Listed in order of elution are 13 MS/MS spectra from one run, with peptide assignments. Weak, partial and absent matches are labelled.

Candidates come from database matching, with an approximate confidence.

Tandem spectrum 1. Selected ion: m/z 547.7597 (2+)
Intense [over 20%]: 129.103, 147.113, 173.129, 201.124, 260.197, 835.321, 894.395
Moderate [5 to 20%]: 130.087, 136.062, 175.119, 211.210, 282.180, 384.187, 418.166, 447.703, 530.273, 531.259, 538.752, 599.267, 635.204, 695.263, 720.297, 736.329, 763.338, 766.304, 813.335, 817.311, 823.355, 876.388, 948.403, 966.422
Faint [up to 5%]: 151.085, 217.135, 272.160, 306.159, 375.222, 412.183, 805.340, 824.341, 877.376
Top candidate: SLASHSDDLK with a sodium ion in place of a proton (+21.982 Da) (unlocalised) - 0.90
Assigned peaks: 129.103 is y1-H2O; 130.087 is y1-NH3; 147.113 is y1; 173.129 is a2; 201.124 is b2; 260.197 is y2; 272.160 is b3; 375.222 is y3; 412.183 is y7++; 418.166 is b8++; 447.703 is y8++; 538.752 is parent-H2O++; 599.267 is y5; 720.297 is b7; 736.329 is y6; 805.340 is y7-H2O; 817.311 is b8-H2O; 823.355 is y7; 835.321 is b8; 876.388 is y8-H2O; 877.376 is y8-NH3; 894.395 is y8; 948.403 is b9

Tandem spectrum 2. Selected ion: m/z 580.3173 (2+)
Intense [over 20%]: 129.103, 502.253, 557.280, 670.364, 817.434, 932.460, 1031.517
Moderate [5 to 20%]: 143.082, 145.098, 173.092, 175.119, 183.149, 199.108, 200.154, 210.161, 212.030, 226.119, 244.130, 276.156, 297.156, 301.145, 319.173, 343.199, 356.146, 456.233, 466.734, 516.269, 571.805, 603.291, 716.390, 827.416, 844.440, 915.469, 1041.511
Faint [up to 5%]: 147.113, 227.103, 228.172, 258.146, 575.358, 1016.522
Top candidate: KVDFITHGSR - 0.99
Elemental formula: C51H82N16O15
Calculated mass: 1158.6146 Da
Termini: one end was not made by the enzyme
Residues the ladder does not order: G8-S9
Assigned peaks: 175.119 is y1; 210.161 is b2-H2O; 228.172 is b2; 319.173 is y3; 343.199 is b3; 456.233 is y4; 466.734 is y8++; 516.269 is y9++; 557.280 is y5; 571.805 is parent-NH3++; 670.364 is y6; 817.434 is y7; 932.460 is y8

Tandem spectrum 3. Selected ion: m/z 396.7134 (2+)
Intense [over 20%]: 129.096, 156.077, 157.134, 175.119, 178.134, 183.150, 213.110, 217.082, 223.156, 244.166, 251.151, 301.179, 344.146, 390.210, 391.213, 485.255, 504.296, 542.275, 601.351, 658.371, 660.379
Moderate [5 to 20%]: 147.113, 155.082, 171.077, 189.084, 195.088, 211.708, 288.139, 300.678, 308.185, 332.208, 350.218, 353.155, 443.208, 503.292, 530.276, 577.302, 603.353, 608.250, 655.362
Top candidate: HIVVMGH - 0.98
Elemental formula: C35H57N11O8S
Calculated mass: 791.4112 Da
Termini: one end was not made by the enzyme
Residues the ladder does not order: V4-G6
Assigned peaks: 156.077 is y1; 195.088 is y2-H2O; 223.156 is a2; 251.151 is b2; 288.139 is VMG internal; 332.208 is b3-H2O; 350.218 is b3; 443.208 is y4; 542.275 is y5; 655.362 is y6

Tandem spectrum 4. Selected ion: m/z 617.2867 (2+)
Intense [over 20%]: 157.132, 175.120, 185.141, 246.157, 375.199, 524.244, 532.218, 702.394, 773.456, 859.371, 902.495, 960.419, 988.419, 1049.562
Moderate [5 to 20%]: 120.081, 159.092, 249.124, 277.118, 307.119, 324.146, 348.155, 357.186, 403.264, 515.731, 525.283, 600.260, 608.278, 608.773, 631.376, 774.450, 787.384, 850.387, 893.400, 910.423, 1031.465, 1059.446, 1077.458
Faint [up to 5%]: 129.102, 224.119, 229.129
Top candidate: WHADIVDEAR plus a sodium ion in place of a proton (+21.982 Da), site not determined - 0.90
Assigned peaks: 159.092 is immonium W; 175.120 is y1; 229.129 is y2-NH3; 246.157 is y2; 324.146 is b2; 357.186 is y3-H2O; 375.199 is y3; 515.731 is y9-NH3++; 524.244 is y9++; 608.278 is parent-H2O++; 608.773 is parent-NH3++; 859.371 is b7; 893.400 is y8-NH3; 910.423 is y8; 960.419 is a8; 988.419 is b8; 1059.446 is b9

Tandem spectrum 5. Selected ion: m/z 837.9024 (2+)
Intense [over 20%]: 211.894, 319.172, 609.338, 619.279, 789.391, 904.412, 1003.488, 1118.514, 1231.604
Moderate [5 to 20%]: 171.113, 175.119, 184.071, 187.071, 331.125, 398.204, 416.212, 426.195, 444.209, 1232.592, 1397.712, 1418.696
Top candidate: IGSGEIDVDGINADGSR - 0.99
Elemental formula: C67H111N21O29
Calculated mass: 1673.7857 Da
Termini: one end was not made by the enzyme
Residues the ladder does not order: I1-G2, S3-E5, G10-I11, N12-D14, G15-S16
Assigned peaks: 171.113 is b2; 175.119 is y1; 187.071 is GE internal; 319.172 is y3; 331.125 is GSGE internal; 416.212 is a5; 426.195 is b5-H2O; 444.209 is b5; 619.279 is y6; 789.391 is y8; 904.412 is y9; 1003.488 is y10; 1118.514 is y11; 1231.604 is y12

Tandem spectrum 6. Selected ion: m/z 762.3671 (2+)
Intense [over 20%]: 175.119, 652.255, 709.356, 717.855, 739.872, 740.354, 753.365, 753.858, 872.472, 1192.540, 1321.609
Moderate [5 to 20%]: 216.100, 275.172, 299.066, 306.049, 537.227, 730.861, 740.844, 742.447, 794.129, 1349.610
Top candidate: not identified

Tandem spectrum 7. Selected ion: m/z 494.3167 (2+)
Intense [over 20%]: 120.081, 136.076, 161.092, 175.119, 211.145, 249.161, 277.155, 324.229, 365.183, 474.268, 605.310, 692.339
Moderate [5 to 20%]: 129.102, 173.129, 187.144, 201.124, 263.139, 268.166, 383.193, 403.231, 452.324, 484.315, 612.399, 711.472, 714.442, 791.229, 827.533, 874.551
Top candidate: IYVKPLLAA - 0.99
Elemental formula: C49H82N10O11
Calculated mass: 986.6165 Da
Termini: one end was not made by the enzyme
Residues the ladder does not order: P5-L6
Assigned peaks: 136.076 is immonium Y; 161.092 is y2; 249.161 is a2; 277.155 is b2; 324.229 is PLL internal; 452.324 is KPLL internal; 484.315 is y5; 612.399 is y6; 711.472 is y7; 714.442 is b6; 827.533 is b7; 874.551 is y8

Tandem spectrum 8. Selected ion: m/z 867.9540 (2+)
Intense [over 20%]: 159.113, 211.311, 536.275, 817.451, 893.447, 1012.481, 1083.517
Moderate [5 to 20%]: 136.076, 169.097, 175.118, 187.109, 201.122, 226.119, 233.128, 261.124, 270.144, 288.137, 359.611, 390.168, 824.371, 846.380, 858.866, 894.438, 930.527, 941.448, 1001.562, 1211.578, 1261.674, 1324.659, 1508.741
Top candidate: SVTEGPYALPAIPYEK - 0.90
Elemental formula: C81H123N17O25
Calculated mass: 1733.8876 Da
Termini: one end was not made by the enzyme
Residues the ladder does not order: S1-V2, T3-G5, P6-Y7, P10-I12, P13-K16
Assigned peaks: 136.076 is immonium Y; 159.113 is a2; 169.097 is b2-H2O; 187.109 is b2; 201.122 is VT internal; 233.128 is PY-CO internal; 261.124 is PY internal; 270.144 is b3-H2O; 390.168 is PYE internal; 536.275 is y4; 817.451 is y7; 930.527 is y8; 1001.562 is y9; 1261.674 is y11

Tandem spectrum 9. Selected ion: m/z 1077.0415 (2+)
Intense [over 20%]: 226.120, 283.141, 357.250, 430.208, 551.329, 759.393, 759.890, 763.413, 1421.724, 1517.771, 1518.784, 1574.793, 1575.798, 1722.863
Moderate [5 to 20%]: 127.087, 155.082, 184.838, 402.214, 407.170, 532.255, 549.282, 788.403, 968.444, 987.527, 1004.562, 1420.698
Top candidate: GPQFFGPPGFDQLPDGHPLK as its M+2 isotope - 0.99
Elemental formula: C102H143N25O27
Calculated mass: 2150.0585 Da
Residues the ladder does not order: G1-P2, P8-D11, Q12-L13, P14-D15, G16-H17, P18-K20
Assigned peaks: 127.087 is a2; 155.082 is b2; 226.120 is PQ internal; 283.141 is b3; 357.250 is y3; 402.214 is a4; 407.170 is PDGH internal; 430.208 is b4; 551.329 is y5; 759.393 is y14++; 759.890 is y14++ isotope; 763.413 is y7; 987.527 is y9-NH3; 1004.562 is y9; 1420.698 is y13; 1517.771 is y14; 1518.784 is y14 isotope; 1574.793 is y15; 1575.798 is y15 isotope

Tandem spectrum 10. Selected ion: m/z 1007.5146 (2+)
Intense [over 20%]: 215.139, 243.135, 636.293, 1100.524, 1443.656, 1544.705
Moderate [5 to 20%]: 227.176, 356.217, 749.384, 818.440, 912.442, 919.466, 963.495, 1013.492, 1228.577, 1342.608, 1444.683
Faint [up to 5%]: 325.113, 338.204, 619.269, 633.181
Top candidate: EILLTTNQSTYIPC(cam)GFR as its M+1 isotope - 0.99
Elemental formula: C89H141N23O28S
Calculated mass: 2012.0037 Da
Residues the ladder does not order: E1-I2, P13-R17
Assigned peaks: 215.139 is a2; 227.176 is IL internal; 243.135 is b2; 338.204 is b3-H2O; 356.217 is b3; 619.269 is y5-NH3; 636.293 is y5; 749.384 is y6; 912.442 is y7; 1013.492 is y8; 1100.524 is y9; 1228.577 is y10; 1342.608 is y11; 1443.656 is y12; 1544.705 is y13

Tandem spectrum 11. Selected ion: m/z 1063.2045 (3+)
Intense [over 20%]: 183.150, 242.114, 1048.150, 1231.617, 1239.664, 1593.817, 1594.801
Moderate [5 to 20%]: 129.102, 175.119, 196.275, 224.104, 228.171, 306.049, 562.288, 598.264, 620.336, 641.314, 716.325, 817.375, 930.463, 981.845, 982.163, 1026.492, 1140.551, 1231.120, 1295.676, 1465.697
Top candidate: DGAPAWKPATLEEVKPEQVNAYFANLGDR as its M+1 isotope - 0.60
Assigned peaks: 175.119 is y1; 598.264 is b6; 641.314 is PATLEE internal; 981.845 is y26+++; 1026.492 is y9; 1140.551 is y10; 1231.120 is y22++; 1231.617 is y22++ isotope; 1593.817 is b15

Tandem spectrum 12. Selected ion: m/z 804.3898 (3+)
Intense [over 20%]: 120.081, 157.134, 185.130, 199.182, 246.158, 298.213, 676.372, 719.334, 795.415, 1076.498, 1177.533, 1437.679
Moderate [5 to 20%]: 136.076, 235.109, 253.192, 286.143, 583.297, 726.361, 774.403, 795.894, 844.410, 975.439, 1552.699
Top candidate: LAILGDFENPYTTMNFHAEAR as its M+1 isotope - 0.85
Elemental formula: C108H160N28O33S
Calculated mass: 2409.1423 Da
Residues the ladder does not order: L1-A2, L4-N9, P10-Y11, N15-F16, H17-E19, A20-R21
Assigned peaks: 120.081 is immonium F; 136.076 is immonium Y; 157.134 is a2; 185.130 is b2; 246.158 is y2; 286.143 is LGD internal; 298.213 is b3; 583.297 is y5; 719.334 is y12++; 844.410 is y7; 975.439 is y8; 1076.498 is y9; 1177.533 is y10; 1437.679 is y12

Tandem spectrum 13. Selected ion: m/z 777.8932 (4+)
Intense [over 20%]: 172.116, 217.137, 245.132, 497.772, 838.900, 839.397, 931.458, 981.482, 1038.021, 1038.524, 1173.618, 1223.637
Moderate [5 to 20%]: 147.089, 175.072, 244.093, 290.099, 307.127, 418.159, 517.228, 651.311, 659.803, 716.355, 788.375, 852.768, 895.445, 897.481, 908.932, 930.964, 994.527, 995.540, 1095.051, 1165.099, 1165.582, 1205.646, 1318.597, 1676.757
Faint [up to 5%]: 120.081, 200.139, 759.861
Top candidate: MISSDQVGTLITALGTSIGKDETHGFNADK as its M+2 isotope - 0.90
Elemental formula: C132H216N36O48S
Calculated mass: 3105.5288 Da
Residues the ladder does not order: M1-I2, S3-V7, G8-L10, G15-T16, G19-T23, G25-K30
Assigned peaks: 120.081 is immonium F; 175.072 is SS internal; 217.137 is a2; 244.093 is DQ internal; 245.132 is b2; 290.099 is SSD internal; 418.159 is SSDQ internal; 651.311 is y6; 659.803 is y12++; 716.355 is y13++; 759.861 is y14++; 788.375 is y7; 838.900 is y16++; 839.397 is y16++ isotope; 895.445 is y17++; 930.964 is y18++; 931.458 is y18++ isotope; 981.482 is y19++; 1038.021 is y20++; 1038.524 is y20++ isotope; 1165.099 is y23-NH3++; 1173.618 is y23++; 1318.597 is y12; 1676.757 is y16

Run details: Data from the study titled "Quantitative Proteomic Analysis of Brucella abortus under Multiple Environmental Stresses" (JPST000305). Sample source (organism): Brucella abortus. Cells were washed, sonicated in lysis buffer, then proteins were reduced, alkylated and trypsin-digested in solution. Nano-LC C18, 195 min gradient, Q Exactive HF, data-dependent top-15 HCD, label-free quantification with Proteome Discoverer/SEQUEST. The protein sample was treated with trypsin for digestion.